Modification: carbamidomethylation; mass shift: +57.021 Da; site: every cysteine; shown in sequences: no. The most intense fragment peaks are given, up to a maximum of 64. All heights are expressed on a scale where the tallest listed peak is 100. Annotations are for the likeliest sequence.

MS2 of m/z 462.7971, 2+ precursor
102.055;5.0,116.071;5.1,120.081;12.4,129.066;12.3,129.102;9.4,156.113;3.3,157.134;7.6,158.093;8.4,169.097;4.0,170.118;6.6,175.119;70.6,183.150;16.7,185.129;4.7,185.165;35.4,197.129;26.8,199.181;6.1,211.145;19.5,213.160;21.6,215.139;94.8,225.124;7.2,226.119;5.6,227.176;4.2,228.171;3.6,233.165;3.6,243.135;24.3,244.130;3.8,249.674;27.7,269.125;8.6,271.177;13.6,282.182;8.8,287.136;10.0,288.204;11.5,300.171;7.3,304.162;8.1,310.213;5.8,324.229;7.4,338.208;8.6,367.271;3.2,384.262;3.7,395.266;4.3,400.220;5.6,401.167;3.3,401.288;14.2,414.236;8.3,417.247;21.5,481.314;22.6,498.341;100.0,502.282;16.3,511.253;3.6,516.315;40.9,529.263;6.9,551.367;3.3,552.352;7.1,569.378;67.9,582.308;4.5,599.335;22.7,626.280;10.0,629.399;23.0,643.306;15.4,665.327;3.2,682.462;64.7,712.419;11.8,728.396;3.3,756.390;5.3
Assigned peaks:
175.12,y1
288.20,y2
401.29,y3
498.34,y4
249.67,y4^2+
569.38,y5
682.46,y6
243.14,b2
158.09,y1-NH3
271.18,y2-NH3
384.26,y3-NH3
481.31,y4-NH3
552.35,y5-NH3
225.12,b2-H2O
338.21,b3-H2O
102.06,a1
215.14,a2
157.13,int IA-CO
169.10,int AP
183.15,int PL-CO
185.13,int IA
199.18,int II-CO
211.15,int PL
227.18,int II
282.18,int IAP
324.23,int PLL
395.27,int IIAP
Best candidate: EIIAPLLR, near certain
PTMs: none
Backbone bonds with an ion: 6 of 7
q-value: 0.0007
Protein match: TIGR03545 family protein (HMPREF0397_0789, D5RC54)
Position in protein: 431-438
Organism: Fusobacterium nucleatum
Measured neutral mass: 923.580 Da

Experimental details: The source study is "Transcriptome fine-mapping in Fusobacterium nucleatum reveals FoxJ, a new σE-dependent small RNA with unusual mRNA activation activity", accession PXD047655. Origin (species): Fusobacterium nucleatum subsp. nucleatum ATCC 23726. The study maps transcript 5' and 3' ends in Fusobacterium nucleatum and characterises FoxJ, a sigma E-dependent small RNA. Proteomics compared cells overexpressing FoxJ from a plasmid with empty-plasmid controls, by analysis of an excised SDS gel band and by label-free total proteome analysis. Experimental condition: strain: ATCC 23726; material: cells; genome: NZ_CP028109.1. The enzyme used for digestion was trypsin. Acquisition: HCD on Orbitrap Fusion.